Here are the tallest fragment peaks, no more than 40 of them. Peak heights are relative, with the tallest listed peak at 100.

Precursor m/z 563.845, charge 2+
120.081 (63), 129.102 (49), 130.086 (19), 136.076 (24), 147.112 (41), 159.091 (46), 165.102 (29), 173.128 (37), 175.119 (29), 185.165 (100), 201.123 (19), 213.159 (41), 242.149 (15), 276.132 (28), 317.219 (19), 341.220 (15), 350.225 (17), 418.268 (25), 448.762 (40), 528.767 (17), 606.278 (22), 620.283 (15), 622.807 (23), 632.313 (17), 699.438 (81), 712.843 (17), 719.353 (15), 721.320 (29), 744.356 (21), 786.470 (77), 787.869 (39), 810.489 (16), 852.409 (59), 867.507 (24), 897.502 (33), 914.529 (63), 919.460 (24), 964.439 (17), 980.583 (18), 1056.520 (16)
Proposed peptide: VLQSPAITAVK
Confidence in the match: 99%
Intensity explained: 50%
Bond coverage: 6 of 10
Species: Cricetulus griseus
Order not fixed by the main ion series: V1-L2, P5-I7, A9-V10
Interpreted peaks:
  147.112 y1
  317.219 y3
  418.268 y4
  699.438 y7
  350.225 y7²⁺
  786.470 y8
  914.529 y9
  213.159 b2
  341.220 b3
  980.583 b10
  129.102 y1-H2O
  130.086 y1-NH3
  897.502 y9-NH3
  448.762 y9-H2O²⁺
  185.165 a2
  242.149 LQ internal

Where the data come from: The sample was obtained from Cricetulus griseus. The sample: strain: CHO-K1 (monoclonal antibody producing); material: cells; medium: SFM-II; treatment: temperature shift to 31 °C. The proteins underwent trypsin digestion. Run on Orbitrap Eclipse, fragmented with HCD.